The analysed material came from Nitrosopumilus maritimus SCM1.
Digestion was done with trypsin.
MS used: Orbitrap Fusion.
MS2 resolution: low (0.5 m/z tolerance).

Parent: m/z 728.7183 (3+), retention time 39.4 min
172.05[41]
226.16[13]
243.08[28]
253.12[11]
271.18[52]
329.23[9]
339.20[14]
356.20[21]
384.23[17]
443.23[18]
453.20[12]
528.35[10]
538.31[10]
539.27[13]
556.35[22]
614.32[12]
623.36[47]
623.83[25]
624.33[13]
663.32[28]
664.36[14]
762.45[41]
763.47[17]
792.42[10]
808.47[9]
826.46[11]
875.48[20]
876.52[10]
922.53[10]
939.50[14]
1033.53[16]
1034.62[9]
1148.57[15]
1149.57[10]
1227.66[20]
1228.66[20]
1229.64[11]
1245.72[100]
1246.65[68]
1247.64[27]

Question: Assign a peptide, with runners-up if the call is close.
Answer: GNVISIQNIPDGTIVC[Carbamidomethyl]NIEK 99%

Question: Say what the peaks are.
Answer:
- y5, 663.32
- y6, 762.45
- y7, 875.48
- y9, 1033.53
- y10, 1148.57
- y11, 1245.72
- y11^2+, 623.36
- b2, 172.05
- b3, 271.18
- b4, 384.23
- b8, 826.46
- b9, 939.50
- y11-H2O, 1227.66
- y11-H2O^2+, 614.32
- b3-H2O, 253.12
- b5-H2O, 453.20
- b8-H2O, 808.47
- b9-NH3, 922.53
- a3, 243.08
- a4, 356.20
- a5, 443.23
- a6, 556.35
- y5 M+1, 664.36
- y6 M+1, 763.47
- y7 M+1, 876.52
- y9 M+1, 1034.62
- y10 M+1, 1149.57
- y11 M+1, 1246.65

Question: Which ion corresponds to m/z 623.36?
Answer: Assignment for m/z 623.36: y11^2+, i.e. the last 11 residues (PDGTIVCNIEK), charge 2+.

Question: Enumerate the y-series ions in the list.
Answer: y5, y6, y7, y9, y10 and y11.